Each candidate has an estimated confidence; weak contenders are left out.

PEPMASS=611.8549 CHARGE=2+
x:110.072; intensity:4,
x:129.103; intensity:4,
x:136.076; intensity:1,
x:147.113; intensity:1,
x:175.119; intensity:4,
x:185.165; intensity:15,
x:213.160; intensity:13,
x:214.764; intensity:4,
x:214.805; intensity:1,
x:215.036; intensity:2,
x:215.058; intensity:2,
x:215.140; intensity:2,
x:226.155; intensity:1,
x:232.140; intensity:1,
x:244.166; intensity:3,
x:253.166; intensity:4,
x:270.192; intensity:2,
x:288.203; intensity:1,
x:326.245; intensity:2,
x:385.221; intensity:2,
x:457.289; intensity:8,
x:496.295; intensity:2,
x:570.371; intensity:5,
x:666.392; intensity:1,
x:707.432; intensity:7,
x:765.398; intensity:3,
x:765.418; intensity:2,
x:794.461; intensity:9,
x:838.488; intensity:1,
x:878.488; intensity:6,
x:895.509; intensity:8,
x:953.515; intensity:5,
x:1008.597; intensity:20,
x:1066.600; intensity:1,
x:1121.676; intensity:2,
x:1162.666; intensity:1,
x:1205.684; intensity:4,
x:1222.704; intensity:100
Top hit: IRDTAAHLIGR
Est. probability: 0.90
Runners-up: none
Modified residues: none | Molecular formula: C52H91N19O15 | Monoisotopic mass: 1221.6942 Da | Mass error: +0.9 ppm | Intensity explained: 53% | Bonds covered: 6 of 10 | Protein match: Cysteine synthase (LOC100835065, I1IVG1) | Location: 59-69 | Taxon: Brachypodium distachyon
Ions assigned: 175.119: y1 +R; 232.140: y2 +G; 838.488: y8; 953.515: y9 +D; 270.192: b2 +IR; 385.221: b3 +D; 765.398: b7; 878.488: b8 +L; 496.295: b9++ +I; 253.166: b2-NH3; 1222.704: p; 110.072: Imm-H

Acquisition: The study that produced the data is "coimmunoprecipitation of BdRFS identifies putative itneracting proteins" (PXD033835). This sample is of Brachypodium distachyon origin. Sample conditions: material: leaf; health: healthy; extract: co-immunoprecipitation eluate, in-gel trypsin digest. Digestion enzyme: trypsin. Instrument for these spectra: Q Exactive HF. Fragment m/z values are singly charged equivalents where a charge could be assigned, and as recorded otherwise.